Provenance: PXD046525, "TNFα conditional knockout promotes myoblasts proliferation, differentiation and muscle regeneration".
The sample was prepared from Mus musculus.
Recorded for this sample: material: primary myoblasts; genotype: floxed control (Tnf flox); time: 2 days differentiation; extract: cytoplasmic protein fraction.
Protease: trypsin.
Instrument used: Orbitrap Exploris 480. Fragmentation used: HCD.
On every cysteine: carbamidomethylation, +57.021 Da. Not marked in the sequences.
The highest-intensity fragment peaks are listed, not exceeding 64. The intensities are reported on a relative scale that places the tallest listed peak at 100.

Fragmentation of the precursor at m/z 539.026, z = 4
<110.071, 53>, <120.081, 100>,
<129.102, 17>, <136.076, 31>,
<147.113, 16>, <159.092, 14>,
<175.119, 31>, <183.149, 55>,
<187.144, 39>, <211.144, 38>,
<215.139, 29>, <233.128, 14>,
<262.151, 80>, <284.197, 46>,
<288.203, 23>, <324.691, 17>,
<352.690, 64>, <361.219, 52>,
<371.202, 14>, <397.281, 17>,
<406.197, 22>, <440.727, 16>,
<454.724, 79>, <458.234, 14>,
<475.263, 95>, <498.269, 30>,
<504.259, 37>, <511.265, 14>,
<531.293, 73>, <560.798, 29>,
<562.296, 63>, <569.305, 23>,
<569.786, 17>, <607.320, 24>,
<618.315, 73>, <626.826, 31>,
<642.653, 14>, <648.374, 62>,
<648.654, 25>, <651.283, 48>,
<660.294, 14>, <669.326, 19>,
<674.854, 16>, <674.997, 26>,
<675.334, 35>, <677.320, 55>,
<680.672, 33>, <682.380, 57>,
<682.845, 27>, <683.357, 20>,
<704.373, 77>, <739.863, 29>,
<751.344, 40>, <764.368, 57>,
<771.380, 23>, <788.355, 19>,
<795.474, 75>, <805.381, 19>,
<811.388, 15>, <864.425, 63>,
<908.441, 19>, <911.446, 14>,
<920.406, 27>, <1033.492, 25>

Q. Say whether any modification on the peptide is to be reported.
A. Yes. Modification list: deamidation on N13.

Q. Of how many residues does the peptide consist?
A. A total of 18 residues.

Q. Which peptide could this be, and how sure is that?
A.
#1 IPPYHYIHVLDQN(+0.98)SNVSR (confidence 95%)

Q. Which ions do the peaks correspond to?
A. {"110.07": "Imm-H", "136.08": "Imm-Y", "175.12": "y1", "183.15": "a2", "211.14": "b2", "262.15": "y2", "361.22": "y3", "458.23": "y4-NH3", "475.26": "y4", "511.27": "b8^2", "560.80": "b9^2", "562.30": "y5", "660.29": "y6-NH3", "674.85": "b11^2", "677.32": "y6", "680.67": "y17^3", "682.85": "y12-H2O^2", "771.38": "b6", "788.36": "y7-NH3", "805.38": "y7", "811.39": "internal-PYHYIH", "920.41": "y8", "1033.49": "y9"}

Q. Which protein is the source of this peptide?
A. Major vault protein (Mvp, Q9EQK5), residues 10 to 27.

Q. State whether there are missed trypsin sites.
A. None present.

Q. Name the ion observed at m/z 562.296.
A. At m/z 562.296: y5, corresponding to the last 5 residues (SNVSR), charge 1+.